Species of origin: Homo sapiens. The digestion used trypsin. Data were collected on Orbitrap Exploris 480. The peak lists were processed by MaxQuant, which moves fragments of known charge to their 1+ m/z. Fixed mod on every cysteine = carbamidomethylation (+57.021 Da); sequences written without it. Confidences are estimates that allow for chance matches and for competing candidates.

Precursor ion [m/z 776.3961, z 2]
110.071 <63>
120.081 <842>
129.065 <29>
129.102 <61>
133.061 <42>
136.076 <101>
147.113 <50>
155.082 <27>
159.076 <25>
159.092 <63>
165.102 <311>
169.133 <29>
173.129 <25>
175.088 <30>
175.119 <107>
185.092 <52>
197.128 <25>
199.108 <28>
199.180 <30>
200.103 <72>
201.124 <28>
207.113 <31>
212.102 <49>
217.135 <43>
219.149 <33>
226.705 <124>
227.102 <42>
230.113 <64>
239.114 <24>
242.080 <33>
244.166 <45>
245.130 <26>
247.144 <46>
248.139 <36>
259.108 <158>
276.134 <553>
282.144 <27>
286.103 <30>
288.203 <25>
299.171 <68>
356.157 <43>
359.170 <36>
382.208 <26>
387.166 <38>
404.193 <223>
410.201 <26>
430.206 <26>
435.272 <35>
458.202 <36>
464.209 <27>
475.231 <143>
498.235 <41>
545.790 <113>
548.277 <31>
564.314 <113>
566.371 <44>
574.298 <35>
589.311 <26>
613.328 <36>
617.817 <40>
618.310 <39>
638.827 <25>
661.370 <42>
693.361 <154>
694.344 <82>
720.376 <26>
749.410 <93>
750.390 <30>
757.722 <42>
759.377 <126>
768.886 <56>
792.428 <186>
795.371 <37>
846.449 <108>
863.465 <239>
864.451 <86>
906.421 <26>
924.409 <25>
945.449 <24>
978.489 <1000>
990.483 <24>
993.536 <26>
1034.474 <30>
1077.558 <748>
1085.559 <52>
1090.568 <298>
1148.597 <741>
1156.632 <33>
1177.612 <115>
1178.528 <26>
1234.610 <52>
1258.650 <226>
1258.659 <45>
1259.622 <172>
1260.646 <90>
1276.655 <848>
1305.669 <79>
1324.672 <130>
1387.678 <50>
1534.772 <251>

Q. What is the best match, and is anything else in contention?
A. FQQAVDAVEEFLR 0.99

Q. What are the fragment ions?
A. 120.081 (F immonium), 175.119 (y1), 200.103 (internal QA), 248.139 (a2), 259.108 (b2-NH3), 276.134 (b2), 288.203 (y2), 299.171 (internal QAV), 387.166 (b3-NH3), 404.193 (b3), 435.272 (y3), 458.202 (b4-NH3), 475.231 (b4), 564.314 (y4), 574.298 (b5), 638.827 (y11 2+), 693.361 (y5), 694.344 (y12-NH3 2+), 792.428 (y6), 863.465 (y7), 978.489 (y8), 1077.558 (y9), 1148.597 (y10), 1258.650 (y11-H2O), 1259.622 (y11-NH3), 1276.655 (y11), 1387.678 (y12-NH3)

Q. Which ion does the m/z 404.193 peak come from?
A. The peak at m/z 404.193 belongs to b3, i.e. the first 3 residues (FQQ), charge 1+.

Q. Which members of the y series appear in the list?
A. y1, y2, y3, y4, y5, y6, y7, y8, y9, y10 and y11.

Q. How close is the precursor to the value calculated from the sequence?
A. Using the theoretical m/z of 776.3937, one obtains an error of +3.1 ppm.